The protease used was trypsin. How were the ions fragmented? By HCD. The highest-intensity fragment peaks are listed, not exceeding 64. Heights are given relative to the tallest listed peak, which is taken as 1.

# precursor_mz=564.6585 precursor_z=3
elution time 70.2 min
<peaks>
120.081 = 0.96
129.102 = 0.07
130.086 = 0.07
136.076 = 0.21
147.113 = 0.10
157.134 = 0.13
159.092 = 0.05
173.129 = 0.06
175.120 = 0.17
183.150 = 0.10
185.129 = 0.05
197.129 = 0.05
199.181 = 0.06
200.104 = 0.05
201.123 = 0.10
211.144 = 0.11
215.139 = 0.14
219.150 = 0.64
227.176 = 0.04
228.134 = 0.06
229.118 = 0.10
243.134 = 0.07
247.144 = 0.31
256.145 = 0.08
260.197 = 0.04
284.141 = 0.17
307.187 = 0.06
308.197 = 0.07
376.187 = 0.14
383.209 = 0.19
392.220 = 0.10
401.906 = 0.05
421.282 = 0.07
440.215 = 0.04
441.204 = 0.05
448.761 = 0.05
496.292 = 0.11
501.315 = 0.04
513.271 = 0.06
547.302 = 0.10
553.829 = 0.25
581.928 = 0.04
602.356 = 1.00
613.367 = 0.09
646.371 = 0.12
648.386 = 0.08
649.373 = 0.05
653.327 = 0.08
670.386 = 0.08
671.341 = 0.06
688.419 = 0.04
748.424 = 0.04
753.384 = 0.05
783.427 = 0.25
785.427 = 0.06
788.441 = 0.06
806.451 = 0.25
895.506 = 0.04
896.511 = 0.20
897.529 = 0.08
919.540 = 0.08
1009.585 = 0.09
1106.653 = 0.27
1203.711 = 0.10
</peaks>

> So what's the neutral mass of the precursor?
1690.954 Da, i.e. (m/z − 1.00728) × 3.

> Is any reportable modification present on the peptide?
No.

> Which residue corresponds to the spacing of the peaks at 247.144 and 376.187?
They sit 129.043 apart, and that matches glutamate (E) (residue mass 129.043).

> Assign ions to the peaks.
602.356 (y10(2+)); 120.081 (F immonium); 219.150 (a2); 247.144 (b2); 1106.653 (y9); 553.829 (y9(2+)); 783.427 (y6); 896.511 (y7); 175.120 (y1); 215.139 (int EL-CO); 376.187 (b3); 646.371 (y5); 211.144 (int LP); 547.302 (y4); 392.220 (y6(2+)); 1203.711 (y10); 183.150 (int LP-CO); 201.123 (int VE-CO); 229.118 (int VE); 308.197 (int LPP); 421.282 (int LPPI); 243.134 (int EL); 199.181 (int IL-CO); 228.134 (int VQ); 448.761 (y7(2+)); 688.419 (int PILHVQ); 227.176 (int IL)

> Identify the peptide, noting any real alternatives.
{"FVELPPILHVQLMR": "90%"}
Probable co-eluting peptide: QTIDVNVLGTFNVIR, charge 3, m/z 563.65; its peaks: 501.315 (y4); 648.386 (y5); 671.341 (b6); 806.451 (y7); 919.540 (y8)